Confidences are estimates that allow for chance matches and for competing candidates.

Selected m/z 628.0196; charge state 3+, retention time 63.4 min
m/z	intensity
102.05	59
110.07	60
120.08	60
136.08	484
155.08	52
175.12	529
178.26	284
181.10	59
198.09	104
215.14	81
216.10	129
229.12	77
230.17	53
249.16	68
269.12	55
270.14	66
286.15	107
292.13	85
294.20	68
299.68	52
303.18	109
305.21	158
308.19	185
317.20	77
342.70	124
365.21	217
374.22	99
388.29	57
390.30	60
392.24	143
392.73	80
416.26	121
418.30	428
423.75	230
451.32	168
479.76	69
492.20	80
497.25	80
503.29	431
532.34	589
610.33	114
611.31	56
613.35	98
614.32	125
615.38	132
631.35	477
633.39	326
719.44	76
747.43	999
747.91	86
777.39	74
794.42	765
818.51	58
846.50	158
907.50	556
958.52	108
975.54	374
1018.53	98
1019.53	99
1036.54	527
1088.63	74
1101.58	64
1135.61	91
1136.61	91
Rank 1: (tmtpro)-LNTNVELYQSLQR (99%)
Chemical formula: C76[13C]7H137N21[15N]2O26; Mass error: +4.7 ppm; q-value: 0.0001; Protein match: Mitochondrial intermediate peptidase (Mipep, A6H611); Location: 150-162; Taxon: Mus musculus; Observed mass: 1881.037 Da
Peak annotations:
m/z 175.12: y1
m/z 303.18: y2
m/z 416.26: y3
m/z 503.29: y4
m/z 631.35: y5
m/z 794.42: y6
m/z 907.50: y7
m/z 1036.54: y8
m/z 1135.61: y9
m/z 418.30: b1
m/z 532.34: b2
m/z 633.39: b3
m/z 747.43: b4
m/z 846.50: b5
m/z 975.54: b6
m/z 1088.63: b7
m/z 286.15: y2-NH3
m/z 613.35: y5-H2O
m/z 614.32: y5-NH3
m/z 777.39: y6-NH3
m/z 1018.53: y8-H2O
m/z 615.38: b3-H2O
m/z 958.52: b6-NH3
m/z 390.30: a1
m/z 719.44: a4
m/z 818.51: a5
m/z 198.09: int NT-H2O
m/z 216.10: int NT
m/z 229.12: int VE
m/z 292.13: int YQ
m/z 102.05: imm E
m/z 136.08: imm Y
m/z 305.21: intact tag
m/z 1136.61: y9 iso1

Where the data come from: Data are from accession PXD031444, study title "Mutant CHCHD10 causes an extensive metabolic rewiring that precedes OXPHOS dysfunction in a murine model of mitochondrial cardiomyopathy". The origin of the sample is Mus musculus. Sample conditions: material: heart. The proteins had been digested by trypsin. How were the spectra acquired? On Orbitrap Fusion Lumos, using HCD.